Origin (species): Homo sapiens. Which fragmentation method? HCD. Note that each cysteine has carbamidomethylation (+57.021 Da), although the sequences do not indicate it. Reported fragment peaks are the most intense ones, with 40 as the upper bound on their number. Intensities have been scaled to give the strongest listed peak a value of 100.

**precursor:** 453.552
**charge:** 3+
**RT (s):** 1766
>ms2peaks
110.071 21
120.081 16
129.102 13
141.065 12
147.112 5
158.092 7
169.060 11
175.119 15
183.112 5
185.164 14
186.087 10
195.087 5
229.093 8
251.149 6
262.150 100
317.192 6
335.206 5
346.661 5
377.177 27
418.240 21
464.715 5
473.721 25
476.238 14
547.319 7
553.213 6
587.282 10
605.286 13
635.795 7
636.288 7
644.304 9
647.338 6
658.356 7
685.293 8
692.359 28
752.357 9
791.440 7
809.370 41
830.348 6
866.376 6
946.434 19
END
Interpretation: ANNLHGFEVDSR
P(correct): 0.99
Other possibilities: none found
Mods: none
Bonds covered: 9 of 11
Protein match: DNA-directed RNA polymerases I, II, and III subunit RPABC3 (POLR2H, P52434)
Neutral mass: 1357.634 Da
Order not shown by the fragments: N3-L4, E8-V9
Assignments:
110.071 immonium H
120.081 immonium F
158.092 a2
169.060 b2-NH3
175.119 y1
186.087 b2
195.087 int HG
229.093 int NN
251.149 int LH
262.150 y2
377.177 y3
464.715 y8-H2O²⁺
473.721 y8²⁺
587.282 y10²⁺
605.286 y5
635.795 y11-NH3²⁺
644.304 y11²⁺
752.357 y6
809.370 y7
866.376 b8-NH3
946.434 y8